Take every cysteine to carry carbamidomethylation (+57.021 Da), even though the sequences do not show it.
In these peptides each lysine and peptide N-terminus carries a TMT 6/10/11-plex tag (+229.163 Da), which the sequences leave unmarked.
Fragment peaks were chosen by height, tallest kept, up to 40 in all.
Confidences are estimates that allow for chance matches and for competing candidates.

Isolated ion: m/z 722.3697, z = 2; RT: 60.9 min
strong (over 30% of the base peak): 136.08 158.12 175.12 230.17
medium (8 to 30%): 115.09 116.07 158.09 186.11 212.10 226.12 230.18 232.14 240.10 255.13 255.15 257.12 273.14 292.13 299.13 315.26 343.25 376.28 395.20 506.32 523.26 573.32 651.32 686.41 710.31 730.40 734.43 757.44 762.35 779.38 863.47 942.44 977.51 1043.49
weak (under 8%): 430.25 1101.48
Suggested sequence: IYLDENYER [very strong, 99%]
Chemical formula: C62[13C]4H99N14[15N]O21; Intensity explained: 43%; Bonds covered: 6 of 8; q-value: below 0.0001; Source protein: Integral membrane protein 2C (ITM2C, Q9NQX7); Taxon: Homo sapiens; Measured neutral mass: 1442.725 Da; Stretches of unproven order: L3-D4, Y7-E8
Peak identities: [(136.08, "imm(Y)"), (158.09, "y1-NH3"), (175.12, "y1"), (230.17, "tag ion"), (315.26, "a1"), (343.25, "b1"), (506.32, "b2"), (710.31, "y5"), (734.43, "b4"), (863.47, "b5"), (977.51, "b6"), (1101.48, "y8")]

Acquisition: The origin of the sample is Homo sapiens. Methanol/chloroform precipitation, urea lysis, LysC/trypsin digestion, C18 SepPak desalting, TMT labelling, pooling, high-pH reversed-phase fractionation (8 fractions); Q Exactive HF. Sample details: run type: fraction series; material: cells; fraction: 2. enzyme=trypsin. Which instrument and fragmentation? Q Exactive HF and HCD.